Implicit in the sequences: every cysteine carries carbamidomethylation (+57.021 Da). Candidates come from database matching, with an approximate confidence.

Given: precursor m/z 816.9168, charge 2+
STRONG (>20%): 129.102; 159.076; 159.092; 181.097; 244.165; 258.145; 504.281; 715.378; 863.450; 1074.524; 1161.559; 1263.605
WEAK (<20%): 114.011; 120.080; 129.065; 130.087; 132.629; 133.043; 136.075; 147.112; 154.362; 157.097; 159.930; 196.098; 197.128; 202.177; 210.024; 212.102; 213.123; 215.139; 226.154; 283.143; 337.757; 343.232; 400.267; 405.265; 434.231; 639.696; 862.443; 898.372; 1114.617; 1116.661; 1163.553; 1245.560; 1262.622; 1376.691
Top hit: TGVITSPDFPNPYPK (high)
Modified residues: none | Formula: C76H113N17O23 | Precursor mass error: -0.3 ppm | Intensity explained: 66% | Species: Homo sapiens | Observed mass: 1631.819 Da | Order taken from the database: T1-G2, I4-T5, P7-D8, P10-N11, P12-Y13
Assignments: [(147.112, "y1"), (244.165, "y2"), (504.281, "y4"), (715.378, "y6"), (862.443, "y7"), (1074.524, "y9"), (1161.559, "y10"), (159.076, "b2"), (258.145, "b3"), (129.102, "y1-H2O"), (130.087, "y1-NH3"), (226.154, "y2-H2O"), (157.097, "internal GV"), (197.128, "internal IT-H2O"), (212.102, "internal PN"), (215.139, "internal IT"), (120.080, "immonium F"), (136.075, "immonium Y")]

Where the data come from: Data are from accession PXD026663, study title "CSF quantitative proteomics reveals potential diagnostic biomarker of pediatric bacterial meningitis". Sample from Homo sapiens. Experimental condition: material: cerebrospinal fluid. The enzyme used for digestion was trypsin. Tandem mass spectra were obtained on Q Exactive. Processing: isotope clusters collapsed and converted to charge 1; other peaks left as measured.